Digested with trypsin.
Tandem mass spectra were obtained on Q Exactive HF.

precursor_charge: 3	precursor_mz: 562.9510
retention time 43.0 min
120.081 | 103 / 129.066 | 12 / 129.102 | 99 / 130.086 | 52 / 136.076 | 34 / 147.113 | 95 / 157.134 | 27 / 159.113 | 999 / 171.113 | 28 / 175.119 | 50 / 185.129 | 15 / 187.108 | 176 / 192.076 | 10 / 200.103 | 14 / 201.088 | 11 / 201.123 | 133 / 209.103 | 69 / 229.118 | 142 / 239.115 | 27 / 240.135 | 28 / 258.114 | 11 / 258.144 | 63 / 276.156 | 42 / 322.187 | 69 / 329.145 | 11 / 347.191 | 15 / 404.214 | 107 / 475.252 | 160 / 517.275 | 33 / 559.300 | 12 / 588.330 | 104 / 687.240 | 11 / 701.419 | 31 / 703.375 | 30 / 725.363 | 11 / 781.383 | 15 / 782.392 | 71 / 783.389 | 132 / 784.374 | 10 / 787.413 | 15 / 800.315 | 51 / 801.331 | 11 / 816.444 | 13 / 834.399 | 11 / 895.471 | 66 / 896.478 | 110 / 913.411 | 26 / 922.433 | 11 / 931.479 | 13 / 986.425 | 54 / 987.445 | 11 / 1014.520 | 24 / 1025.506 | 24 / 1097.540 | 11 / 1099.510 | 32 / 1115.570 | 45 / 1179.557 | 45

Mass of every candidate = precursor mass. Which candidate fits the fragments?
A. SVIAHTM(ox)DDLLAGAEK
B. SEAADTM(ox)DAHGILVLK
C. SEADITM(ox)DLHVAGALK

Answer A: SVIAHTM(ox)DDLLAGAEK. Matched ions (b and y): 13 for A, 1 for B and 1 for C.

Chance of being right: 0.99
Assigned peaks: 159.113 a2, 187.108 b2, 475.252 y5, 229.118 DL internal, 201.123 DL-CO internal, 404.214 y4, 588.330 y6, 129.102 y1-H2O, 147.113 y1, 209.103 AH internal, 322.187 IAH internal, 258.144 y2-H2O, 986.425 b9, 130.086 y1-NH3, 1179.557 y11, 276.156 y2, 1099.510 b10, 701.419 y7, 239.115 HT internal, 157.134 IA-CO internal, 347.191 y3, 185.129 IA internal, 200.103 AGA internal, 931.479 y9, 816.444 y8, 129.066 AG internal, 201.088 AE internal, 329.145 AGAE internal, 922.433 b9-CH4SO